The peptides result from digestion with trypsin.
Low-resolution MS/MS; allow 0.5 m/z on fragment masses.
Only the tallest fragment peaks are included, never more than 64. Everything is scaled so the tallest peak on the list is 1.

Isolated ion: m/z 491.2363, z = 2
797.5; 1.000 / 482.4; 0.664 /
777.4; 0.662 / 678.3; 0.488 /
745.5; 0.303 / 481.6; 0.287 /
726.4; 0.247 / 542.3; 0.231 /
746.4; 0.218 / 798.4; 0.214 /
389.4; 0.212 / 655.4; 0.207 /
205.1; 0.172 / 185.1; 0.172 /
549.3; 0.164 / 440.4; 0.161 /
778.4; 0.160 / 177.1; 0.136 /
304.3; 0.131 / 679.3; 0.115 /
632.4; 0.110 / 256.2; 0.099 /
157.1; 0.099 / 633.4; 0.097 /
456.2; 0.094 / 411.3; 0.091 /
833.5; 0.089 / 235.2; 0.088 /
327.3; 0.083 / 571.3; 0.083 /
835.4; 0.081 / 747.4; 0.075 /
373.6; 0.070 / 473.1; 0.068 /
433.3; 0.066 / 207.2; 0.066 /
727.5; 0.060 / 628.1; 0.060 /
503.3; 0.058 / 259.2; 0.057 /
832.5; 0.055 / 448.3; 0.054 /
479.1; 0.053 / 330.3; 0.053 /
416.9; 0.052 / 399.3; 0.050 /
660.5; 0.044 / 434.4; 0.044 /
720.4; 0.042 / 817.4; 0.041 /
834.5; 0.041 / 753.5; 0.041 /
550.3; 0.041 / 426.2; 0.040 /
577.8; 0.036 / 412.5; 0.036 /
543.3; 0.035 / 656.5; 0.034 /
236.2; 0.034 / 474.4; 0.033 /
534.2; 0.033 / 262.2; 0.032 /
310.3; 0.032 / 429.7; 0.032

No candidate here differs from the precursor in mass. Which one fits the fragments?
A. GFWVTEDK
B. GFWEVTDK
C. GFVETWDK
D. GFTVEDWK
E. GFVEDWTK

Answer C: GFVETWDK. The matched b and y ions number 6 for A, 6 for B, 12 for C, 6 for D and 9 for E.

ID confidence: confident, 99%
Assignments: a2 177.1, b2 205.1, y2 262.2, b3 304.3, y6^2 389.4, b4 433.3, y3 448.3, precursor-H2O^2 482.4, b5 534.2, y4 549.3, y4 M+1 550.3, y5 678.3, y5 M+1 679.3, b6 720.4, y6 777.4, y6 M+1 778.4, b7-H2O 817.4, b7 835.4